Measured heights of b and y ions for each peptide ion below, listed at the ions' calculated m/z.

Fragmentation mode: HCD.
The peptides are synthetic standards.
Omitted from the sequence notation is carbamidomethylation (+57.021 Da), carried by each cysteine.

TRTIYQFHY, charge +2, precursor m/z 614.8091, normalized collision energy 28
182.08,4 y1
258.16,3 b2
319.14,56 y2
359.20,2 b3
382.21,9 b6++
455.74,4 b7++
466.21,12 y3
472.29,8 b4
524.27,84 b8++
564.29,1 y8++
594.27,4 y4
635.35,13 b5
757.33,6 y5
763.41,40 b6
870.41,2 y6
910.48,100 b7
971.46,6 y7
1047.54,4 b8

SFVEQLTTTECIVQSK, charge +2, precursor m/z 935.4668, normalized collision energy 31
147.11,9 y1
234.14,27 y2
235.11,74 b2
334.18,36 b3
362.20,36 y3
461.27,34 y4
463.22,19 b4
574.36,7 y5
591.28,14 b5
704.36,18 b6
734.39,21 y6
805.41,13 b7
863.43,24 y7
964.48,29 y8
1065.52,45 y9
1166.57,100 y10
1279.66,39 y11
1407.71,14 y12
1536.76,11 y13

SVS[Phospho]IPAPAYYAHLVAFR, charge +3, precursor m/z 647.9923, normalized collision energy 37
175.12,16 y1
187.11,27 b2
322.19,8 y2
354.11,13 b3
371.72,6 y6++
393.22,15 y3
488.77,8 y8++
492.29,23 y4
570.30,18 y9++
605.38,26 y5
605.82,15 y10++
654.35,100 y11++
689.87,13 y12++
738.39,10 y13++
742.44,48 y6
813.47,49 y7
976.54,50 y8
1139.60,39 y9
1210.64,18 y10
1307.69,41 y11
1378.73,9 y12

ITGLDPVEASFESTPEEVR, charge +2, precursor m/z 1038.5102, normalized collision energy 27
175.12,11 y1
215.14,30 b2
272.16,25 b3
274.19,13 y2
385.24,11 b4
403.23,7 y3
500.27,78 b5
532.27,2 y4
597.32,4 b6
629.33,73 y5
696.39,20 b7
730.37,20 y6
788.88,63 y14++
817.41,38 y7
825.44,23 b8
846.39,7 y15++
896.47,18 b9
931.44,6 y17++
946.45,32 y8
981.97,8 y18++
983.50,5 b10
1093.52,35 y9
1130.57,3 b11
1180.55,72 y10
1251.59,59 y11
1259.62,6 b12
1380.63,45 y12
1447.70,3 b14
1479.70,9 y13
1576.75,100 y14
1673.79,2 b16
1691.78,26 y15
1861.88,3 y17

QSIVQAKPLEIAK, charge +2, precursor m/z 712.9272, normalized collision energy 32
147.11,38 y1
216.10,38 b2
218.15,48 y2
329.18,50 b3
331.23,24 y3
428.25,18 b4
460.28,13 y4
499.31,9 y9++
548.84,22 y10++
605.38,16 y11++
627.35,4 b6
648.90,14 y12++
670.41,100 y6
798.51,39 y7
869.55,61 y8
997.60,43 y9
1094.62,4 b10
1096.67,50 y10
1209.76,11 y11
1296.79,4 y12

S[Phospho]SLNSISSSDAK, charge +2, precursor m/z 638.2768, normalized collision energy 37
147.11,21 y1
218.15,55 y2
255.04,7 b2
333.18,17 y3
368.12,11 b3
420.21,20 y4
507.24,34 y5
569.20,1 b5
594.27,100 y6
707.36,34 y7
794.39,54 y8
908.43,84 y9
1021.52,4 y10
1108.55,3 y11

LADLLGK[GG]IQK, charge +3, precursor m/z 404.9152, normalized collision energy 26
147.11,20 y1
185.13,23 b2
275.17,15 y2
300.16,57 b3
315.70,8 y4++
344.21,7 y5++
388.26,17 y3
400.75,17 y6++
413.24,28 b4
457.30,14 y7++
514.81,13 y8++
526.32,7 b5
550.33,20 y9++
630.39,21 y4
687.41,100 y5
800.50,40 y6
825.48,7 b7
913.58,8 y7

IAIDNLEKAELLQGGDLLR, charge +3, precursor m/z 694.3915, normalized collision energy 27
175.12,7 y1
185.13,38 b2
288.20,5 y2
298.21,6 b3
379.71,9 y7++
401.29,9 y3
413.24,6 b4
436.25,8 y8++
484.77,3 b9++
516.31,4 y4
527.28,6 b5
549.30,18 b10++
573.34,15 y5
605.84,18 b11++
630.36,100 y6
640.37,5 b6
656.88,6 y12++
662.38,5 b12++
721.40,14 y13++
726.41,3 b13++
754.92,2 b14++
758.42,77 y7
769.41,7 b7
777.95,9 y14++
834.97,20 y15++
871.50,27 y8
892.48,47 y16++
897.50,3 b8
949.02,52 y17++
968.54,5 b9
984.54,34 y18++
1097.58,25 b10
1113.63,4 y10
1184.66,5 y11
1210.67,24 b11
1312.76,1 y12
1323.75,7 b12

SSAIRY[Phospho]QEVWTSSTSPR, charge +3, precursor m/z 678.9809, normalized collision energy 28
175.07,3 b2
175.12,5 y1
272.17,5 y2
359.20,9 y3
443.69,11 b7++
460.25,14 y4
461.22,9 y8++
508.22,38 b8++
547.28,33 y5
557.75,14 b9++
634.32,83 y6
650.79,32 b10++
701.31,15 b11++
735.36,100 y7
758.32,2 b6
838.88,5 y13++
886.38,10 b7
895.42,7 y14++
921.44,81 y8
930.94,7 y15++
1015.42,49 b8
1020.51,10 y9
1114.49,93 b9
1300.57,10 b10

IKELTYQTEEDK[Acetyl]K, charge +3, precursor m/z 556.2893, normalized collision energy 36
147.11,15 y1
242.19,14 b2
317.22,100 y2
371.23,18 b3
432.25,32 y3
561.29,39 y4
585.36,16 b5
690.33,34 y5
748.42,11 b6
791.38,90 y6
876.48,4 b7
919.44,5 y7

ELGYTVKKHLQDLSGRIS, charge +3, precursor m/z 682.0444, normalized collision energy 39
106.05,11 y1
110.07,93 Imm-H
219.13,6 y2
243.13,20 b2
300.16,17 b3
432.26,20 y4
519.29,52 y5
563.30,34 y10++
627.35,18 y11++
632.37,100 y6
691.40,22 y12++
740.93,10 y13++
747.40,60 y7
791.46,12 y14++
875.46,69 y8
901.50,11 y16++
988.54,74 y9
1125.60,79 y10
1253.70,30 y11
1381.79,10 y12

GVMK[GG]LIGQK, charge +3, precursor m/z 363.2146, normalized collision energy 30
147.11,50 y1
157.10,35 b2
223.14,3 y4++
275.17,7 y2
288.14,6 b3
332.19,100 y3
400.75,3 y6++
445.28,73 y4
466.27,6 y7++
530.28,8 b4
558.36,63 y5
643.36,8 b5
800.50,12 y6